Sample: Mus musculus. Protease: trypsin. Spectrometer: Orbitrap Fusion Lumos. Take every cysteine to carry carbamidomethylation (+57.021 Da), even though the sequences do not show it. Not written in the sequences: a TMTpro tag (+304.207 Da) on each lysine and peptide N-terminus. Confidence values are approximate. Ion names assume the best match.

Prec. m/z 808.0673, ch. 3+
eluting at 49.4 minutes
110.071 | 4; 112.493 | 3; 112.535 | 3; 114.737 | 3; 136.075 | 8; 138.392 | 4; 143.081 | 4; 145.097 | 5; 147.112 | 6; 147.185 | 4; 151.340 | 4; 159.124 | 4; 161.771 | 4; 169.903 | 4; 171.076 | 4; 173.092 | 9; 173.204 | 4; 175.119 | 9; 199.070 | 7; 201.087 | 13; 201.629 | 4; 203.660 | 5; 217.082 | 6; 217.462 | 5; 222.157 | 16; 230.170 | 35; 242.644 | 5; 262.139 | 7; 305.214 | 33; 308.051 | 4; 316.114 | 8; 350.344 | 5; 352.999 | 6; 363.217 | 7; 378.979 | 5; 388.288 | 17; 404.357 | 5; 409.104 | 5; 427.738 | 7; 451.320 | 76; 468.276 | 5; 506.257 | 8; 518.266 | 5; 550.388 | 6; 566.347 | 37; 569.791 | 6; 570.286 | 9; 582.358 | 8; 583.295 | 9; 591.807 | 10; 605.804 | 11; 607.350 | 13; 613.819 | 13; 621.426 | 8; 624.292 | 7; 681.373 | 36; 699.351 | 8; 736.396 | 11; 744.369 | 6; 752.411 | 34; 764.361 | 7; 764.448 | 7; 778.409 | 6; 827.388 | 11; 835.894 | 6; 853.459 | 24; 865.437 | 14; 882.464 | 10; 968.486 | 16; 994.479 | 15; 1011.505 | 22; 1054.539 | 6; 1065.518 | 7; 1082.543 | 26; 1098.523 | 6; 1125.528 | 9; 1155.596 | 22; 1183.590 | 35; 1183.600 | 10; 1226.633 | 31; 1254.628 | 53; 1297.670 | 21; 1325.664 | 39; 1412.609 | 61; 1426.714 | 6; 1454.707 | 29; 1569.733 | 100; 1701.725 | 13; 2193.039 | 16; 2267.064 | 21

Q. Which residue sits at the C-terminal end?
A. Lysine, symbol K.

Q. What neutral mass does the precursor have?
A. Mass (neutral) 2421.180 Da, computed as (m/z − 1.00728) × 3.

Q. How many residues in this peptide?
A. A total of 16 residues.

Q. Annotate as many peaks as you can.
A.
451.32  y1
566.35  y2
681.37  y3
752.41  y4
853.46  y5
968.49  y6
468.28  b1
882.46  b4
1011.51  b5
506.26  b5 2+
1082.54  b6
1183.59  b7
1254.63  b8
1325.66  b9
1454.71  b10
1569.73  b11
835.89  b12 2+
607.35  b2-NH3
736.40  b3-NH3
865.44  b4-NH3
994.48  b5-NH3
1065.52  b6-NH3
583.30  b7-H2O 2+
827.39  b12-NH3 2+
1155.60  a7
1226.63  a8
1297.67  a9
1426.71  a10
143.08  int(AA)
145.10  int(AT-CO)
173.09  int(AT)
199.07  int(DT-H2O)
201.09  int(EA)
217.08  int(DT)
316.11  int(AED)
136.08  immonium Y
305.21  tag ion

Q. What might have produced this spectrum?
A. YREEEATAAEDTADDK (0.99)

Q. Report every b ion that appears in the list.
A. b1, b4, b5, b6, b7, b8, b9, b10, b11 and b12.